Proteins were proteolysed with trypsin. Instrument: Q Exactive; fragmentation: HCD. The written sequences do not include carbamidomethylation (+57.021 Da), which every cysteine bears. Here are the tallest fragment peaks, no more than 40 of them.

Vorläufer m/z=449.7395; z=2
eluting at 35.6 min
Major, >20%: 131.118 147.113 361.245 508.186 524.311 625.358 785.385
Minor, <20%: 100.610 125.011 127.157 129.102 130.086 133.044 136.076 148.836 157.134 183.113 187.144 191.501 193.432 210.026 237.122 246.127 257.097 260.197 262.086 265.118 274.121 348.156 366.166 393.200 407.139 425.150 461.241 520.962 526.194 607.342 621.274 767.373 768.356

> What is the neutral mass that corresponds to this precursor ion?
897.464 Da; that is (m/z − 1.00728) times 2.

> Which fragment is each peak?
y1 +K: 147.113
y2 +L: 260.197
y3 +T: 361.245
y4 +Y: 524.311
y5 +T: 625.358
y6 +C: 785.385
y6 2+: 393.200
b2 +IC: 274.121
y1-H2O: 129.102
y1-NH3: 130.086
y5-H2O: 607.342
y6-H2O: 767.373
y6-NH3: 768.356
b5-H2O: 621.274
a2: 246.127
internal-TY-CO: 237.122
internal-CT: 262.086
internal-TY: 265.118
internal-TYT-H2O: 348.156
internal-TYT: 366.166
internal-CTY-H2O: 407.139
internal-CTY: 425.150
internal-CTYT: 526.194
imm(C(cam)): 133.044
imm(Y): 136.076

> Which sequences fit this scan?
ICTYTLK, probability 99%